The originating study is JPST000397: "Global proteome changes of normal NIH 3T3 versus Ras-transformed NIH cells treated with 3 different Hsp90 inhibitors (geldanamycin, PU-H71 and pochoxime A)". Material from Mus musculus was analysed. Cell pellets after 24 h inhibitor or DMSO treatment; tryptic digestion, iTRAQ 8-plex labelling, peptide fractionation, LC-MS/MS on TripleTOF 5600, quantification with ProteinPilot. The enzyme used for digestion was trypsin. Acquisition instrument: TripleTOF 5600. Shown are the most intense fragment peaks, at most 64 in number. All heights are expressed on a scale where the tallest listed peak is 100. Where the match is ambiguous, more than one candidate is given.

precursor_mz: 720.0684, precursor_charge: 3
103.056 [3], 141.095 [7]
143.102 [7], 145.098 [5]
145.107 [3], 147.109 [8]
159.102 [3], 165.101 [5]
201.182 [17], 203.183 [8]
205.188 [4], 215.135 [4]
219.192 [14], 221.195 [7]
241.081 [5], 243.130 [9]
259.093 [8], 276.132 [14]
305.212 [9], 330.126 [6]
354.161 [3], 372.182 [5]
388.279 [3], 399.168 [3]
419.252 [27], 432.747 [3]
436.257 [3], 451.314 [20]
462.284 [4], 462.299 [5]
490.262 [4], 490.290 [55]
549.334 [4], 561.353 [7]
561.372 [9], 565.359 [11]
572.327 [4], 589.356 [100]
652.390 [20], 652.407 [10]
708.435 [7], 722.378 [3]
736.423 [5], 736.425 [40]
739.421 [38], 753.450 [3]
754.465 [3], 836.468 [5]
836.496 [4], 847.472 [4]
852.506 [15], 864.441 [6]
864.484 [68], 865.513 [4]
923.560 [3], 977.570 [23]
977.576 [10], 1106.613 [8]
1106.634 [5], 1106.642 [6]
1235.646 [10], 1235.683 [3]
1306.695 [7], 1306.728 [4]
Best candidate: (+304.21)-NAVFQLEEALSSNK(+304.21) [99%]
Modified residues: an iTRAQ 8-plex tag on the N-terminus and an iTRAQ 8-plex tag on K14; Elemental formula: C81[13C]14H156N24[15N]2O30; Calculated monoisotopic mass: 2157.1891 Da; Precursor mass error: -2.7 ppm; Bond coverage: 13 of 13; Protein match: Ubiquitin-like modifier-activating enzyme 6 (Uba6, Q8C7R4); Protein's organism: Mus musculus; Measured neutral mass: 2157.183 Da; Residues the ladder does not order: none
Fragment ions: 589.356 b3; 864.484 b5; 490.290 b2; 736.425 b4; 739.421 y4; 419.252 b1; 977.570 b6; 451.314 y1; 652.390 y3; 852.506 y5; 276.132 internal FQ; 565.359 y2; 1235.646 b8; 305.212 whole tag; 243.130 internal LE; 561.372 a3; 259.093 internal EE; 1106.613 b7; 708.435 a4; 1306.695 b9; 330.126 internal EEA; 241.081 internal EE-H2O; 462.299 a2; 572.327 b3-NH3; 847.472 b5-NH3